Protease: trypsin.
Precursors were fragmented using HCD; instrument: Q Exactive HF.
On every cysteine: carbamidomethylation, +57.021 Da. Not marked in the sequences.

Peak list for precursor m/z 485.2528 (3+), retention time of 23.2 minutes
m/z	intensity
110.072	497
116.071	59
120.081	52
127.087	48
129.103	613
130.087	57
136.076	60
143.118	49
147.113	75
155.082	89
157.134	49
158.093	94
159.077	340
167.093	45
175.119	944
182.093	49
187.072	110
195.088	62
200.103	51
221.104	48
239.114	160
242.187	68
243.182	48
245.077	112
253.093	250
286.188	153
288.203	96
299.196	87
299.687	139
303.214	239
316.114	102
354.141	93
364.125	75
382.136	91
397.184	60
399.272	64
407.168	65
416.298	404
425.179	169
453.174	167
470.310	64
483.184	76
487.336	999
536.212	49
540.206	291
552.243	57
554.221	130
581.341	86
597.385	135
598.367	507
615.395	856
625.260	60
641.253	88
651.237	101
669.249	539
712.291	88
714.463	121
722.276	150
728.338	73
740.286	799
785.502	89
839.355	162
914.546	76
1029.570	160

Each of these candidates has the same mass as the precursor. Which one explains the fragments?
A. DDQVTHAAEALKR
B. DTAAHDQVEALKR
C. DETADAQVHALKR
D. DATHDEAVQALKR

DATHDEAVQALKR, candidate D. For the b and y ions, the match counts are 4 for A, 4 for B, 5 for C and 15 for D.

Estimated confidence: confident
Assignments: y1 = 175.12 | y2 = 303.21 | y3 = 416.30 | y4 = 487.34 | y5 = 615.40 | y6 = 714.46 | y7 = 785.50 | y8 = 914.55 | y9 = 1029.57 | b2 = 187.07 | b4 = 425.18 | b5 = 540.21 | b6 = 669.25 | b7 = 740.29 | b8 = 839.36 | y1-NH3 = 158.09 | y2-NH3 = 286.19 | y3-NH3 = 399.27 | y4-NH3 = 470.31 | y5-NH3 = 598.37 | y5-NH3^2 = 299.69 | b4-H2O = 407.17 | b6-H2O = 651.24 | b7-H2O = 722.28 | a2 = 159.08 | a4 = 397.18 | a6 = 641.25 | a7 = 712.29 | int. QA = 200.10 | int. TH-H2O = 221.10 | int. TH = 239.11 | int. LK = 242.19 | int. DE = 245.08 | int. HD = 253.09 | int. DEA = 316.11 | int. THD = 354.14 | int. HDE-H2O = 364.13 | int. HDE = 382.14 | int. HDEA = 453.17 | int. THDE = 483.18 | Imm-H = 110.07